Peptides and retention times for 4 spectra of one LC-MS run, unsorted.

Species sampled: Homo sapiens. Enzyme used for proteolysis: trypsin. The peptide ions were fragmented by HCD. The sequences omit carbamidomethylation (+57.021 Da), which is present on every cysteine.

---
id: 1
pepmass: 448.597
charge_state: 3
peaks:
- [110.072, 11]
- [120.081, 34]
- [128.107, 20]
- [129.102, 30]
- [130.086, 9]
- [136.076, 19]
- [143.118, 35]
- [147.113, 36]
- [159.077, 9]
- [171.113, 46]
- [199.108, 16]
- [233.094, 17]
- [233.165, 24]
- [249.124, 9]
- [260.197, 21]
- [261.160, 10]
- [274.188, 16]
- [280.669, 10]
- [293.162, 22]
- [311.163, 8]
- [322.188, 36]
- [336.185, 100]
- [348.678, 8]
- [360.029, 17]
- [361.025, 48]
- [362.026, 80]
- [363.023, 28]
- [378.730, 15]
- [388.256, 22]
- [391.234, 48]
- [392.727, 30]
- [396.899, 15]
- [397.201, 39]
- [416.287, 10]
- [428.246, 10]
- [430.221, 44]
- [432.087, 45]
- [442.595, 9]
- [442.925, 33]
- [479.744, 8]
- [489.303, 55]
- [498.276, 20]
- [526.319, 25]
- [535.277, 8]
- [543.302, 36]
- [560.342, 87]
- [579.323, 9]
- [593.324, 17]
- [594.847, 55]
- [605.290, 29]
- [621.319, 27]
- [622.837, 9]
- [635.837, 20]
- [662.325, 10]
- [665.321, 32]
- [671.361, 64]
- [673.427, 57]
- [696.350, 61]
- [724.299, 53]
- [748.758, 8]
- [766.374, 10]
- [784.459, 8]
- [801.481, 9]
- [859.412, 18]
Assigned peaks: 147.113 y1; 260.197 y2; 388.256 y4; 489.303 y5; 560.342 y6; 673.427 y7; 801.481 y8; 526.319 y10++; 594.847 y11++; 396.899 y11+++; 293.162 b2; 430.221 b3; 543.302 b4; 671.361 b5; 336.185 b5++; 392.727 b6++; 428.246 b7++; 129.102 y1-H2O; 130.086 y1-NH3; 498.276 b9-H2O++; 128.107 a1; 442.595 parent-H2O+++; 442.925 parent-NH3+++; 159.077 int TG; 110.072 imm(H)
Candidate: [Acetyl]-LHHIQIATGAIK (prob. 99%)
Recorded at 40.5 min

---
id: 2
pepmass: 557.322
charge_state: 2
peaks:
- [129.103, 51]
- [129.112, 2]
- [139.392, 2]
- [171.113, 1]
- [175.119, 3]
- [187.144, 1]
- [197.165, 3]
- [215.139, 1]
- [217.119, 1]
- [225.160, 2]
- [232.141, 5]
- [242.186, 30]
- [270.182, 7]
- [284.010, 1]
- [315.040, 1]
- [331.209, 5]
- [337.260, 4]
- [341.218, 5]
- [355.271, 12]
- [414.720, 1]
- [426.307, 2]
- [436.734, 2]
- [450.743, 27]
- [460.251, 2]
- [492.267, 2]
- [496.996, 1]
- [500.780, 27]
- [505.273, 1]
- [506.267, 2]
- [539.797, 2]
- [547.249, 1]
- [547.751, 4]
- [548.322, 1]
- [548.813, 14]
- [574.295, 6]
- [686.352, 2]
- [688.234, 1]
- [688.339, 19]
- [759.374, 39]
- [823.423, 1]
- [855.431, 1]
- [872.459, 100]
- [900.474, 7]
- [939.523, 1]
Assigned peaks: 175.119 y1; 232.141 y2; 331.209 y3; 460.251 y4; 574.295 y5; 688.339 y6; 759.374 y7; 872.459 y8; 436.734 y8++; 500.780 y9++; 242.186 b2; 355.271 b3; 426.307 b4; 939.523 b9; 855.431 y8-NH3; 492.267 y9-NH3++; 225.160 b2-NH3; 337.260 b3-H2O; 548.322 parent-H2O++; 548.813 parent-NH3++; 129.112 imm(R)
Candidate: LKLANNEVGR (prob. 99%)
Recorded at 27.9 min

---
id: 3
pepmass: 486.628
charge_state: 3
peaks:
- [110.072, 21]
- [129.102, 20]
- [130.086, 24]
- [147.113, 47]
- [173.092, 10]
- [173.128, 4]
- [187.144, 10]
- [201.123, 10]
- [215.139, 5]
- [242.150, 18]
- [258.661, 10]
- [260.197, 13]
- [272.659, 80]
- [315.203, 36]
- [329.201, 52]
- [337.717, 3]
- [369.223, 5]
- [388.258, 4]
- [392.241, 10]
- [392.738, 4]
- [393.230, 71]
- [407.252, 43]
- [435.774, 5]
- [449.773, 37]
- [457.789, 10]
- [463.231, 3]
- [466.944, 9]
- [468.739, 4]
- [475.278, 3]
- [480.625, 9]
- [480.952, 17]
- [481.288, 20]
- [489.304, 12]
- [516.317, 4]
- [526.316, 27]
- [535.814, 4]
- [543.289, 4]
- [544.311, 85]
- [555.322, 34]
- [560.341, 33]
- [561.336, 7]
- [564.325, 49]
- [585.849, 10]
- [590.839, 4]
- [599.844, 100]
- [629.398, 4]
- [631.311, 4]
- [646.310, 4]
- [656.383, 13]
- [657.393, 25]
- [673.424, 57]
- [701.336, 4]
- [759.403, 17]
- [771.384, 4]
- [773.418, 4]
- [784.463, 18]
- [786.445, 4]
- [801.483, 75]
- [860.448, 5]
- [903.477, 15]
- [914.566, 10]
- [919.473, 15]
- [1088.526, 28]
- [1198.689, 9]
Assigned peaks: 147.113 y1; 260.197 y2; 388.258 y4; 489.304 y5; 560.341 y6; 673.424 y7; 801.483 y8; 914.566 y9; 457.789 y9++; 526.316 y10++; 407.252 b3; 544.311 b4; 272.659 b4++; 657.393 b5; 329.201 b5++; 393.230 b6++; 449.773 b7++; 535.814 b9++; 564.325 b10++; 1198.689 b11; 599.844 b11++; 656.383 b12++; 129.102 y1-H2O; 130.086 y1-NH3; 784.463 y8-NH3; 392.241 y8-H2O++; 555.322 b10-H2O++; 590.839 b11-H2O++; 516.317 a4; 629.398 a5; 480.625 parent-H2O+++; 480.952 parent-NH3+++; 173.092 int AT; 242.150 int IQ; 110.072 imm(H); 481.288 parent-NH3+++ 13C
Candidate: RLHHIQIATGAIK (prob. 99%)
Recorded at 31.2 min

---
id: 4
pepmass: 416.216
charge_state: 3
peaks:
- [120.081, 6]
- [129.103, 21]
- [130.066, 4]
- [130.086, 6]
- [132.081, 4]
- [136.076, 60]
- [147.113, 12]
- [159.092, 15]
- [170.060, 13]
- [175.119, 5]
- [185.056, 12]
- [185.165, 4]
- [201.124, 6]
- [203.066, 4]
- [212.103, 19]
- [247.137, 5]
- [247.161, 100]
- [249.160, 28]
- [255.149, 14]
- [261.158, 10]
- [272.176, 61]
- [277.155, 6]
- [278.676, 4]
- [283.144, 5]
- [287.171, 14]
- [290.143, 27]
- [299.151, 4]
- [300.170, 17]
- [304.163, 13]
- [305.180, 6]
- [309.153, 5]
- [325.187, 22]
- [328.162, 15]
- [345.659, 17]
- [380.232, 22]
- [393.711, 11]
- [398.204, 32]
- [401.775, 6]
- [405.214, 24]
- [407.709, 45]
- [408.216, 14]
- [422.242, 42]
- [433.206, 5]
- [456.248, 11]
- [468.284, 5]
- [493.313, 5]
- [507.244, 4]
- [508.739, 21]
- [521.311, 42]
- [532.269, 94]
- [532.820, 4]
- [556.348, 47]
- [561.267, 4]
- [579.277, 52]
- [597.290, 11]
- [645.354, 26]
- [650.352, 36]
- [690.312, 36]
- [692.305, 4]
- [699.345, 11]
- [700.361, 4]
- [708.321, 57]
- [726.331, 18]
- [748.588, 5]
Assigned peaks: 147.113 y1; 305.180 y3; 597.290 y5; 299.151 y5++; 726.331 y6; 325.187 b3; 422.242 b4; 521.311 b5; 650.352 b6; 129.103 y1-H2O; 130.086 y1-NH3; 287.171 y3-H2O; 579.277 y5-H2O; 290.143 y5-H2O++; 708.321 y6-H2O; 405.214 b4-NH3; 493.313 a5; 136.076 imm(Y)
Candidate: LPNPVEYETGK (prob. 95%)
Recorded at 34.9 min